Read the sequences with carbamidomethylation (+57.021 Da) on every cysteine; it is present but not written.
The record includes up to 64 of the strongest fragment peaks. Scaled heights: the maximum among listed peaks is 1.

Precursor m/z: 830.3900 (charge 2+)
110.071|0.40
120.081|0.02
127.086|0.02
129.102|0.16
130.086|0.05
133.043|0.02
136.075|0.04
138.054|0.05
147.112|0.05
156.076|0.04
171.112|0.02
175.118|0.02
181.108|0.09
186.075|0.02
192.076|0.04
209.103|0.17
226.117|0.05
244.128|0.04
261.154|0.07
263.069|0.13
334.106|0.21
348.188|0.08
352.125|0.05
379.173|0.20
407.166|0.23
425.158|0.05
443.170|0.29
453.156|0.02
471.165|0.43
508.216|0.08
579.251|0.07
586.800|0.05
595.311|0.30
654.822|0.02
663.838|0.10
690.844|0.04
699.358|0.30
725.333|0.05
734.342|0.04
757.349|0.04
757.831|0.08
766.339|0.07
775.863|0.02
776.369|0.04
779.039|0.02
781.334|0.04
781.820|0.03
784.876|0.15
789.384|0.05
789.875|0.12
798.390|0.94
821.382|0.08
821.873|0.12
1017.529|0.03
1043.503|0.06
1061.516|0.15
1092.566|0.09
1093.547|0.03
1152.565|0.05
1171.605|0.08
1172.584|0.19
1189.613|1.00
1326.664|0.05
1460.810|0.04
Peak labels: 147.112 [y1], 261.154 [y2], 348.188 [y3], 508.216 [y4], 579.251 [y5], 1092.566 [y9], 1189.613 [y10], 595.311 [y10 2+], 1326.664 [y11], 663.838 [y11 2+], 699.358 [y12 2+], 263.069 [b2], 334.106 [b3], 471.165 [b4], 821.382 [b7], 1152.565 [b10], 757.349 [b13 2+], 129.102 [y1-H2O], 130.086 [y1-NH3], 244.128 [y2-NH3], 1171.605 [y10-H2O], 1172.584 [y10-NH3], 586.800 [y10-NH3 2+], 690.844 [y12-NH3 2+], 407.166 [b4-CH4SO], 453.156 [b4-H2O], 1017.529 [b9-CH4SO], 443.170 [a4], 798.390 [p-CH4SO 2+], 821.873 [p-NH3 2+], 181.108 [internal AH-CO], 209.103 [internal AH], 110.071 [imm H], 120.081 [imm F], 133.043 [imm C(cam)]
Candidate sequences: {"M(+15.99)DAHPPRLFACSNK": "very high"}
Monoisotopic mass: 1658.7657 Da
Precursor error: -0.2 ppm
Backbone bonds with an ion: 10 of 13
From protein: Gelsolin (GSN, P06396)
Location: 662-675
Neutral mass: 1658.765 Da
Residues whose order the peaks leave open: M1-D2, P6-R7, L8-F9

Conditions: The sample comes from Homo sapiens. Dissociation method: HCD.